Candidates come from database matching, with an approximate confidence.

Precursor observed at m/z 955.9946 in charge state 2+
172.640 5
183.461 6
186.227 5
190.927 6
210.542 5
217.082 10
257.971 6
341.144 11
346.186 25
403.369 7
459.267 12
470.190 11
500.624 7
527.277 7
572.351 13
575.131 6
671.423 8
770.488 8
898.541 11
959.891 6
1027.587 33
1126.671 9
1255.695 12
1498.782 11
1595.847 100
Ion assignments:
* 346.186 = y3 +GNR
* 459.267 = y4 +I
* 572.351 = y5 +L
* 671.423 = y6 +V
* 770.488 = y7 +V
* 898.541 = y8 +Q
* 1027.587 = y9 +E
* 1126.671 = y10 +V
* 1255.695 = y11 +E
* 1498.782 = y14 +GGE
* 1595.847 = y15 +P
* 217.082 = b2 +TD
* 341.144 = int PGGE
* 470.190 = int PGGEE
Interpretation: TDVPGGEEVEQVVLIGNR
ID confidence: 99%
Chemical formula: C81H135N23O30 | Monoisotopic mass: 1909.9745 Da | Organism: Trichoplusia ni | Order not shown by the fragments: T1-D2, G5-E7, G16-R18

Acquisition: Organisms in this study: Spodoptera frugiperda and Trichoplusia ni. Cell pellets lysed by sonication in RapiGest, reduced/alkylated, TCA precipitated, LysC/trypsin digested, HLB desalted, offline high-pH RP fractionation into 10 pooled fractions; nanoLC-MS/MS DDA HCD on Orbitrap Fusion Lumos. Conditions of this sample: strain: High Five; material: cells; extract: tryptic peptides, high pH reversed-phase prefractionated; method: MaxQuant Andromeda peak list, HCD FTMS. Proteins were subjected to digestion with trypsin. These are deconvoluted peaks, so an ion of higher charge, the precursor included, can appear at its 1+ m/z.